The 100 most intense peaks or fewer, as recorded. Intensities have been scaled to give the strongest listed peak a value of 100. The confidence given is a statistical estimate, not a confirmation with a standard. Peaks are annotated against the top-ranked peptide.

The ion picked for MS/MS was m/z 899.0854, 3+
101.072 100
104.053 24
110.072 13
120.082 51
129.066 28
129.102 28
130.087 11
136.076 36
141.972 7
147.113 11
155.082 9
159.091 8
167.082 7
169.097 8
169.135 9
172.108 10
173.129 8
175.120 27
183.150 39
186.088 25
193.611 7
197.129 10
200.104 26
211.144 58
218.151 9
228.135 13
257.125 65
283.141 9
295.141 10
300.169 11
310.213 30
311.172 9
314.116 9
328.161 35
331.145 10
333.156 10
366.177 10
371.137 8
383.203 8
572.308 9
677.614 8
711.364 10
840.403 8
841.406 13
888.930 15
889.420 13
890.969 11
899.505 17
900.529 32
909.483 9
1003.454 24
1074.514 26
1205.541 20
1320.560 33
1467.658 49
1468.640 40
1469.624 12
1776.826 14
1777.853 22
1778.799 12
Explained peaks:
175.120 y1
711.364 y5
840.403 y6
1003.454 y7
1074.514 y8
1205.541 y9
1320.560 y10
1467.658 y11
1776.826 y14
888.930 y14++
129.066 b2
257.125 b3
328.161 b4
101.072 a2
300.169 a4
172.108 int(AQ-CO)
183.150 int(PL-CO)
186.088 int(GQ)
200.104 int(AQ)
211.144 int(PL)
283.141 int(GQP)
310.213 int(PLV)
331.145 int(QAM)
333.156 int(QFG)
572.308 int(PLVFD)
104.053 M immonium
120.082 F immonium
136.076 Y immonium
Possible peptides: {"GAQAMQFGQPLVFDMAYENYMKR": "very strong"}
Modifications: none; Formula: C120H179N31O34S3; Error: -1.8 ppm; Matched intensity: 67%; Bond coverage: 12 of 22; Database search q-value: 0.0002; Observed mass: 2694.234 Da; Order taken from the database: G1-A2, M5-Q9, P10-V12, N19-K22

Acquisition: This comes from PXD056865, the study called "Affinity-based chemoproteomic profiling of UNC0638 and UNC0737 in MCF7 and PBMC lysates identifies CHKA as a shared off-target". The sample was taken from Homo sapiens. The sample: strain: MCF7; material: whole cell lysate; extract: affinity pull-down on immobilised UNC0965 (biotinylated UNC0638). Proteins were proteolysed with trypsin. Note that the instrument was Q Exactive. Fragment peaks have been charge-reduced to 1+ wherever their charge could be determined.